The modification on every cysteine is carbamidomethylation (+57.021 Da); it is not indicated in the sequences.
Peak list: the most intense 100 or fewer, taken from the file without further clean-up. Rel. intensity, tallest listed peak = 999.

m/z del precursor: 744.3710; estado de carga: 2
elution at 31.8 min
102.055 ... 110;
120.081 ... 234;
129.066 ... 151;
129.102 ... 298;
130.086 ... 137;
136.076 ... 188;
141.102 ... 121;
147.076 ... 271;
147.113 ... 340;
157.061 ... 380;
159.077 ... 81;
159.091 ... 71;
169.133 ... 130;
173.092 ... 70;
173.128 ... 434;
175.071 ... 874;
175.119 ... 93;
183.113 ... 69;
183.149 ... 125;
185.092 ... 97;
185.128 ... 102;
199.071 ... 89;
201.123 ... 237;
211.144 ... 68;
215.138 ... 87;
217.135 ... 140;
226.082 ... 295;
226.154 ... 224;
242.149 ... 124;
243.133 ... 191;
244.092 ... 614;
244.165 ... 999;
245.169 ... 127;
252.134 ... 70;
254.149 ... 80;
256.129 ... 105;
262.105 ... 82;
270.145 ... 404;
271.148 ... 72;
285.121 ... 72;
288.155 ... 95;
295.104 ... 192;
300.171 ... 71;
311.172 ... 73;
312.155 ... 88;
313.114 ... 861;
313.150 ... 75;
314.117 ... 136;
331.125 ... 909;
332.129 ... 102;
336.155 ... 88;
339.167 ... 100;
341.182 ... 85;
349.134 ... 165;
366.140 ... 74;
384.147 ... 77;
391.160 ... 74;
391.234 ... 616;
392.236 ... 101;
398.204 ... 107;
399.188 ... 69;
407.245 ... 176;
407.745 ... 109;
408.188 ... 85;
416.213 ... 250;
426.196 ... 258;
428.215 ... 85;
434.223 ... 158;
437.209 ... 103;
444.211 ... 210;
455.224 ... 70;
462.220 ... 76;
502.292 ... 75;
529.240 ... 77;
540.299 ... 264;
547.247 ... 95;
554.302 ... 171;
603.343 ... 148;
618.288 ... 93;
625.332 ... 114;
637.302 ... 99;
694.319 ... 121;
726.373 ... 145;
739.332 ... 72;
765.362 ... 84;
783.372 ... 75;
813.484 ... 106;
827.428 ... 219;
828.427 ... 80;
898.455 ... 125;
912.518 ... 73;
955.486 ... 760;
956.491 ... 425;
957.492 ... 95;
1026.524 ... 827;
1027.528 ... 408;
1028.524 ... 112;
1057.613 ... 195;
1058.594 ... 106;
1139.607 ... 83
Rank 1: SSSSIAGATTAYFPK (near certain)
Formula: C66H102N16O23 | Error: -2.0 ppm | Cleavages seen: 12 of 14 | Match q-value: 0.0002 | Protein match: Uncharacterized protein si:ch1073-126c3.2 (si:ch1073-126c3.2, A0A1S3SDM0) | Measured neutral mass: 1486.727 Da | Order not shown by the fragments: G7-A8
Fragment assignments: y2 (244.165), b4-H2O (331.125), b2 (175.071), y10 (1026.524), y9 (955.486), y3 (391.234), b3-H2O (244.092), internal SI-CO (173.128), y9 iso1 (956.491), y10 iso1 (1027.528), internal SSI-H2O (270.145), b2-H2O (157.061), y1 (147.113), y1-H2O (129.102), a2 (147.076), internal SI (201.123), imm F (120.081), y2-H2O (226.154), y7 (827.428), b5-H2O (444.211), imm Y (136.076), y4 (554.302), b4 (349.134), a5 (434.223), internal AG (129.066), y6 (726.373), y1-NH3 (130.086), y2 iso1 (245.169), internal IAG (242.149), y5 (625.332), y10 iso2 (1028.524), b4-H2O iso1 (332.129), internal IA (185.128), y3 iso1 (392.236), y9 iso2 (957.492), internal SSI (288.155), internal TAY (336.155), y11 (1139.607), b3 (262.105), y7 iso1 (828.427), b5 (462.220), internal SSI-H2O iso1 (271.148), internal AT (173.092), internal SI-H2O (183.113)

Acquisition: The biological source of the sample is Salmo salar. Experimental condition: material: blood serum. Cleavage enzyme: trypsin. The peptide ions were fragmented by HCD; the mass spectrometer was Q Exactive.